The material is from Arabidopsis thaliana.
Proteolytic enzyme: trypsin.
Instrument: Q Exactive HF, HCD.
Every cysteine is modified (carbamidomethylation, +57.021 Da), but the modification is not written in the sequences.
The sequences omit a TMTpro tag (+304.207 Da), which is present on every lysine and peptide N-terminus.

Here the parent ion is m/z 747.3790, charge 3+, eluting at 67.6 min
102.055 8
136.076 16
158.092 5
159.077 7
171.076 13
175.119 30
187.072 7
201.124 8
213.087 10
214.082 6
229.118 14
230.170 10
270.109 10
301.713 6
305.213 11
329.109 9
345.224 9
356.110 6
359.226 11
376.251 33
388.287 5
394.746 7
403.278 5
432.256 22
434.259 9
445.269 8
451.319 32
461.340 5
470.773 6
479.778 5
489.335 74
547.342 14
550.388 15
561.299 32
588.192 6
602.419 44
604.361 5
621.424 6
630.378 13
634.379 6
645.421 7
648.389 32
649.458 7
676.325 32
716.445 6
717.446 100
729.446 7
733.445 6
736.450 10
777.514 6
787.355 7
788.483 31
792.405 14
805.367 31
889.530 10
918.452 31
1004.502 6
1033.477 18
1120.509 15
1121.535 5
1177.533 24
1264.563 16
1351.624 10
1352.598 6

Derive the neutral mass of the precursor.
Using (m/z − 1.00728) × 3, the mass is 2239.115 Da.

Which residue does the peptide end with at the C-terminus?
R, that is, arginine.

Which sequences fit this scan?
ALIDATSSGSDLEDESGIR, probability 99%

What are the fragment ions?
102.055 immonium E | 158.092 y1-NH3 | 159.077 internal DA-CO | 175.119 y1 | 187.072 internal DA | 201.124 internal ID-CO | 229.118 internal ID | 305.213 intact tag | 345.224 y3 | 376.251 b1 | 432.256 y4 | 461.340 a2 | 489.335 b2 | 561.299 y5 | 602.419 b3 | 676.325 y6 | 717.446 b4 | 787.355 y7-H2O | 788.483 b5 | 805.367 y7 | 889.530 b6 | 918.452 y8 | 1033.477 y9 | 1120.509 y10 | 1177.533 y11 | 1264.563 y12

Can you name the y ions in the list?
y1, y3, y4, y5, y6, y7, y8, y9, y10, y11 and y12.

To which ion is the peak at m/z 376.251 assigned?
The ion observed at m/z 376.251 is b1. It represents the first residue (A), charge 1+.

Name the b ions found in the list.
b1, b2, b3, b4, b5 and b6.

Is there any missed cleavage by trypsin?
None.